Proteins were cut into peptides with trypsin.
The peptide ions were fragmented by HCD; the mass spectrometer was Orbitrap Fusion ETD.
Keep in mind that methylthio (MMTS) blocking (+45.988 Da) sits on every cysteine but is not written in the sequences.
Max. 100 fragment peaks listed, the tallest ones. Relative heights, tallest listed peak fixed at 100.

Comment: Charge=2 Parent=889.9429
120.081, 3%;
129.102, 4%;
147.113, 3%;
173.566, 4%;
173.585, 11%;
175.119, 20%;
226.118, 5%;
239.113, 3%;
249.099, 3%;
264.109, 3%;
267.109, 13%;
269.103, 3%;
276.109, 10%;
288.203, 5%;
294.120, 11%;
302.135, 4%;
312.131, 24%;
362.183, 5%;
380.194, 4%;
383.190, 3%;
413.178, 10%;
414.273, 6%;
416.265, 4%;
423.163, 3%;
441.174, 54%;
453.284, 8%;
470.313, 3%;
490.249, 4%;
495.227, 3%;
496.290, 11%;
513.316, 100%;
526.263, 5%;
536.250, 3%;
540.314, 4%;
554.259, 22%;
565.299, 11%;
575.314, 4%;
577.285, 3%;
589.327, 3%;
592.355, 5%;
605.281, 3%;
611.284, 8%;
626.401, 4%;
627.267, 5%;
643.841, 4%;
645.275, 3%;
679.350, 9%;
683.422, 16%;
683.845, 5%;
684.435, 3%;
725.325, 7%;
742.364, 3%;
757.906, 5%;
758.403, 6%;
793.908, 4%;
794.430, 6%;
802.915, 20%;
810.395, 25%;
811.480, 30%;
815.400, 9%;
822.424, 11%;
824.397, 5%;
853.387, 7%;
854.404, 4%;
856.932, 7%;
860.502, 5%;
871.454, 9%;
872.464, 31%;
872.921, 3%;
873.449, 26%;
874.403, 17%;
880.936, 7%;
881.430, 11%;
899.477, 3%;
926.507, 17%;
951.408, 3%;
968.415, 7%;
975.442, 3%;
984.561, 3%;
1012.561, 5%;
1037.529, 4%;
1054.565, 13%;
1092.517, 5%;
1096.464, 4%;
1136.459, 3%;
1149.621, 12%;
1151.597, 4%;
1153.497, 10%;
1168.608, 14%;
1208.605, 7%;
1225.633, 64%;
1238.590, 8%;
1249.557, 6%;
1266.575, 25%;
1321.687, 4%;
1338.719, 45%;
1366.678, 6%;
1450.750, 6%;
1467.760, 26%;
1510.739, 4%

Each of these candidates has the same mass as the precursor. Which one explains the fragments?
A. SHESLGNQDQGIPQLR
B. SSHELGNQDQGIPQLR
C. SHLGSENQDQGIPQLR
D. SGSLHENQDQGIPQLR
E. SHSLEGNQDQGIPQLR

Candidate B.

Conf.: 99%
Marked peaks:
m/z 175.119: y1
m/z 226.118: int. PQ
m/z 239.113: int. HE-CO
m/z 249.099: int. HE-H2O
m/z 267.109: int. HE
m/z 288.203: y2
m/z 294.120: b3-H2O
m/z 312.131: b3
m/z 362.183: int. HEL-H2O
m/z 380.194: int. HEL
m/z 413.178: a4
m/z 416.265: y3
m/z 423.163: b4-H2O
m/z 441.174: b4
m/z 496.290: y4-NH3
m/z 513.316: y4
m/z 526.263: a5
m/z 536.250: b5-H2O
m/z 554.259: b5
m/z 611.284: b6
m/z 626.401: y5
m/z 683.422: y6
m/z 725.325: b7
m/z 793.908: y14-H2O^2+
m/z 802.915: y14^2+
m/z 811.480: y7
m/z 853.387: b8
m/z 880.936: p-H2O^2+
m/z 881.430: p-NH3^2+
m/z 926.507: y8
m/z 968.415: b9
m/z 1037.529: y9-NH3
m/z 1054.565: y9
m/z 1096.464: b10
m/z 1136.459: b11-NH3
m/z 1151.597: y10-NH3
m/z 1153.497: b11
m/z 1168.608: y10
m/z 1208.605: y11-NH3
m/z 1225.633: y11
m/z 1249.557: b12-NH3
m/z 1266.575: b12
m/z 1321.687: y12-NH3
m/z 1338.719: y12
m/z 1467.760: y13